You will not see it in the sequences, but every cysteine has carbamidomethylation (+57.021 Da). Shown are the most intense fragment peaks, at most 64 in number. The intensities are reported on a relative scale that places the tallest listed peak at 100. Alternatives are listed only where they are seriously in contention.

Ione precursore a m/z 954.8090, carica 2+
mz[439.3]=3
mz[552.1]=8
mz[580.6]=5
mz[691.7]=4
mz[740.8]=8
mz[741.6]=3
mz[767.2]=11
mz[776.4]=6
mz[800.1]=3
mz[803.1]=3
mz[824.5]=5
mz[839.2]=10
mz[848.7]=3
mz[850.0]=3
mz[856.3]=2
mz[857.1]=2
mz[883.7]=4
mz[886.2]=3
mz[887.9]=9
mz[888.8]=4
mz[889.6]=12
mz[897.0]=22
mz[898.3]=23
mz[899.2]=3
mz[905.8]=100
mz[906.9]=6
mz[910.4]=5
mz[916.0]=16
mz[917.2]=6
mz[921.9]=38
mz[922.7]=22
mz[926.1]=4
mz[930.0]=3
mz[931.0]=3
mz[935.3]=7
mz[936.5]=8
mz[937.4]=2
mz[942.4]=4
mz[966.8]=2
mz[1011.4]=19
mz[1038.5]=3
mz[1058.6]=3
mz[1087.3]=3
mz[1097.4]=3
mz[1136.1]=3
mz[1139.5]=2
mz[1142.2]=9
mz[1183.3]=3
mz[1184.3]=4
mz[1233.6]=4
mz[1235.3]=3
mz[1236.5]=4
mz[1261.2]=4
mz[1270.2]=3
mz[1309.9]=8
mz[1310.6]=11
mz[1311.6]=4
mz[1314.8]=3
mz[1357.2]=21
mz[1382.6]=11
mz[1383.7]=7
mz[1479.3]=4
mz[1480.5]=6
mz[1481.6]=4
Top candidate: YFQISQDEDGS(ph)ES(ph)ED [99%]
Modifications: phosphorylation on S11 and phosphorylation on S13
Chemical formula: C72H103N17O40P2
Calculated mass: 1907.6023 Da
Error: +0.6 ppm
Explained intensity: 39%
Cleavages seen: 6 of 14
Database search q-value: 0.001
From protein: Ribosomal protein eL22-like 1 (Rpl22l1, Q9D7S7)
Species: Mus musculus
What each peak is: [(905.8, "precursor-H3PO4^2+"), (898.3, "y7"), (1357.2, "y11"), (1011.4, "b8"), (767.2, "b6"), (1142.2, "y9"), (552.1, "b4"), (1479.3, "b12"), (1270.2, "y10"), (800.1, "y7-H3PO4"), (899.2, "y7 isotope"), (1183.3, "b10")]

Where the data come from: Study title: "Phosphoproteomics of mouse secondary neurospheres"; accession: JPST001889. The sample is from Mus musculus. Sample conditions: material: secondary neurospheres (neural stem cells). The peptides come from proteins digested with trypsin. Instrument for these spectra: LTQ Orbitrap. The fragment scans are low resolution (about ±0.5 m/z).